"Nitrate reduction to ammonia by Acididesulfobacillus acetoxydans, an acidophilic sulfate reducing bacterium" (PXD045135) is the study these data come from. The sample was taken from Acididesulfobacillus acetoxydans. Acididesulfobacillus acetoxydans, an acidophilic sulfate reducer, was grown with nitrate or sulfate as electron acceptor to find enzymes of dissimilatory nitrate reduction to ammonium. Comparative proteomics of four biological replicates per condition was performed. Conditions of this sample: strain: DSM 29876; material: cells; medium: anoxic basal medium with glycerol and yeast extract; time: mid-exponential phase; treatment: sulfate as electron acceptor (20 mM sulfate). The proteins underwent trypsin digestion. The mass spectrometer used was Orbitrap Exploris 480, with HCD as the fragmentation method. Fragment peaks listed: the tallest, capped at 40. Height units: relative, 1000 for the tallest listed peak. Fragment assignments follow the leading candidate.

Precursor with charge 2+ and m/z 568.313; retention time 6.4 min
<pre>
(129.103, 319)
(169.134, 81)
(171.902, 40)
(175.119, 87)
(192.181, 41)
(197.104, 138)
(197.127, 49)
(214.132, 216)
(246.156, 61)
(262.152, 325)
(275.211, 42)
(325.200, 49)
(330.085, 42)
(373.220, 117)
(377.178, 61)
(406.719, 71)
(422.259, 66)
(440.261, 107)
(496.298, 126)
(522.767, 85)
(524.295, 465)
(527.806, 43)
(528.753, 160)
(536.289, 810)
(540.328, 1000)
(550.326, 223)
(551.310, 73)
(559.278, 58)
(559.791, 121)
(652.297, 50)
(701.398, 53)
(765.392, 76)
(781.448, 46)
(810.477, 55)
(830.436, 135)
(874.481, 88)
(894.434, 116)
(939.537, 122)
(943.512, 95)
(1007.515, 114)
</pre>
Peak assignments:
ion	m/z
y1	175.119
y2	262.152
y3	377.178
precursor-NH3 2+	559.791
y6-CH4SO	701.398
y6	765.392
b7-CH4SO	810.477
y7-CH4SO	830.436
b7	874.481
y7	894.434
y8	1007.515
Shortlist:
  KLEIM(+15.99)KDSR	confident, 99%
Mods: oxidation on M5
Calculated monoisotopic mass: 1134.6067 Da
Explained intensity: 20%
Bonds covered: 6 of 8
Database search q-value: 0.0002
Source protein: Adenosylcobinamide-GDP ribazoletransferase (cobS, A0A8S0WPA0)
Position in protein: 97-105
Species: Acididesulfobacillus acetoxydans
Precursor neutral mass: 1134.611 Da